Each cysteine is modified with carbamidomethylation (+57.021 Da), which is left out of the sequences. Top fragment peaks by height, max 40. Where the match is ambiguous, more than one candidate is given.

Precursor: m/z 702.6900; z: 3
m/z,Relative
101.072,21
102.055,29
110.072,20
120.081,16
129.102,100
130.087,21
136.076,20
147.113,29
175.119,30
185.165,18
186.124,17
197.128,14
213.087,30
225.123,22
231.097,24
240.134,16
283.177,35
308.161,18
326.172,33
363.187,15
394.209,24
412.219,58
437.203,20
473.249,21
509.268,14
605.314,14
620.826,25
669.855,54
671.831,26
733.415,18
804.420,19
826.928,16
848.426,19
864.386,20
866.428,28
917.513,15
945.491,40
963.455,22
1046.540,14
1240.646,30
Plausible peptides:
1) [Gln->pyro-Glu]-QLTEPGKEPPTPDKEISEK (0.99)
Modifications: cyclisation to pyroglutamate on the N-terminus
Chemical formula: C92H148N22O34
Explained intensity: 59%
Bond coverage: 9 of 18
Protein's organism: Homo sapiens
Precursor neutral mass: 2105.048 Da
Stretches of unproven order: Q1-L2, E4-E8, P12-D13, E15-I16, S17-E18
Peaks accounted for:
101.072: Q immonium
102.055: E immonium
129.102: y1-H2O+
130.087: y1-NH3+
147.113: y1+
197.128: a2+
225.123: b2+
283.177: internal PGK
308.161: b3-H2O+
326.172: b3+
363.187: y3+
412.219: internal EPGK
437.203: b4-H2O+
473.249: y8++
605.314: y5+
620.826: y11++
733.415: y6+
866.428: b8+
945.491: y8+
1046.540: y9+
1240.646: y11+

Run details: Material from Homo sapiens was analysed. Precursor fragmentation: HCD.